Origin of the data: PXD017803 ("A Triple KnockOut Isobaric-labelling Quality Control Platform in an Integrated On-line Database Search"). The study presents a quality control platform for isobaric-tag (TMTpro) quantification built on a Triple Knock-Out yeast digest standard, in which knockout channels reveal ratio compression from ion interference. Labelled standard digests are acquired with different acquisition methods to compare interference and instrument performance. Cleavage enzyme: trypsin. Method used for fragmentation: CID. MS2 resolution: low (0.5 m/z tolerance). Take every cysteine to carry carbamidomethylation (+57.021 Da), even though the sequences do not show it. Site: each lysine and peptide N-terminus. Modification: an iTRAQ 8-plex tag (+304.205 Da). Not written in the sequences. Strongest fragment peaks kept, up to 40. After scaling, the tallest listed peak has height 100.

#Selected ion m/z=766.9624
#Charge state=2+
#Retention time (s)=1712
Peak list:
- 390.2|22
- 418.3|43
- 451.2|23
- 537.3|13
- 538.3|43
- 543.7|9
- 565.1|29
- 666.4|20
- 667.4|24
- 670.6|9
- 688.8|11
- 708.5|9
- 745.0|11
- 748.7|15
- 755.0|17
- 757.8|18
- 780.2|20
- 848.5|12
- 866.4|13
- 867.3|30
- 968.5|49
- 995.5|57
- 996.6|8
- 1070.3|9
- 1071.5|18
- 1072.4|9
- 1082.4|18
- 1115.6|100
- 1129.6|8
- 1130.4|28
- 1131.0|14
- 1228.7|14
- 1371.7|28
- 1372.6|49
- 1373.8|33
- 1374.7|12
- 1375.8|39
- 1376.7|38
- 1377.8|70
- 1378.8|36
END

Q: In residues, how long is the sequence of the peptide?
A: Number of residues: 8.

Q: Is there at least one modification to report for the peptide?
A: No.

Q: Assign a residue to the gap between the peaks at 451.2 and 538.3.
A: The interval measures 87.1 and matches serine (S), residue mass 87.0.

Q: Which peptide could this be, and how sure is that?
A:
#1 LFTSLESK, high

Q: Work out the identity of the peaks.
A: 390.2 is a1, 418.3 is b1, 451.2 is y1, 537.3 is a2, 538.3 is y2, 565.1 is b2, 666.4 is b3, 667.4 is y3, 757.8 is p-H2O²⁺, 780.2 is y4, 848.5 is b5-H2O, 866.4 is b5, 867.3 is y5, 968.5 is y6, 995.5 is b6, 996.6 is b6 13C, 1082.4 is b7, 1115.6 is y7